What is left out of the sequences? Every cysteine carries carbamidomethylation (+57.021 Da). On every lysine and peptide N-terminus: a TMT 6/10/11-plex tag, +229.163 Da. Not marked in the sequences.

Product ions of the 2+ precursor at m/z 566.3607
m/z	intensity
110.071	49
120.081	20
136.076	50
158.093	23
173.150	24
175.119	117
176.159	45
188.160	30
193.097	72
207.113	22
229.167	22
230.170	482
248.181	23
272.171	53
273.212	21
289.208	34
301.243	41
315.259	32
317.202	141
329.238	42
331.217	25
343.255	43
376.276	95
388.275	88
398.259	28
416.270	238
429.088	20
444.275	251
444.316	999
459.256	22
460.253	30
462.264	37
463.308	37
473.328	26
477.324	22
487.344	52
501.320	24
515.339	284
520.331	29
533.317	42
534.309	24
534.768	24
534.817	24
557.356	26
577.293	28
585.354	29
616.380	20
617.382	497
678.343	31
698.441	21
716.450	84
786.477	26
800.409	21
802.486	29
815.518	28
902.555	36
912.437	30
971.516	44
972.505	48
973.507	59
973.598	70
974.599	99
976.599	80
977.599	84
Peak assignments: y1+ (376.276), y2+ (463.308), y3+ (520.331), y4+ (617.382), y5+ (716.450), y6+ (815.518), b1+ (317.202), b2+ (416.270), b3+ (515.339), y5-H2O+ (698.441), b2-H2O+ (398.259), a1+ (289.208), a2+ (388.275), a3+ (487.344), p-H2O++ (557.356), whole tag (230.170)
First choice: SVVPGSK 99%
Monoisotopic mass: 1130.7065 Da
Backbone bonds with an ion: 6 of 6
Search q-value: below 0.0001
Precursor neutral mass: 1130.707 Da
Residues the ladder does not order: none

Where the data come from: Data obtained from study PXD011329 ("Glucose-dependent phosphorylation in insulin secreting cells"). Species sampled: Rattus norvegicus. RIPA lysis, TCEP reduction, iodoacetamide alkylation, methanol/chloroform precipitation, trypsin/LysC digestion, TMT10plex labelling and pooling, TiO2 phosphopeptide enrichment; nano RP-LC MS/MS on an LTQ Orbitrap Elite with C18 PepMap columns. Sample conditions: strain: INS-1E; material: cell lysate; medium: Krebs-Ringer bicarbonate HEPES buffer; multiplexed conditions: high glucose 16.7 mM and low glucose 2.5 mM at 5, 30 and 60 min. Enzymatic digestion was performed using trypsin. The instrument in this experiment was LTQ Orbitrap Elite.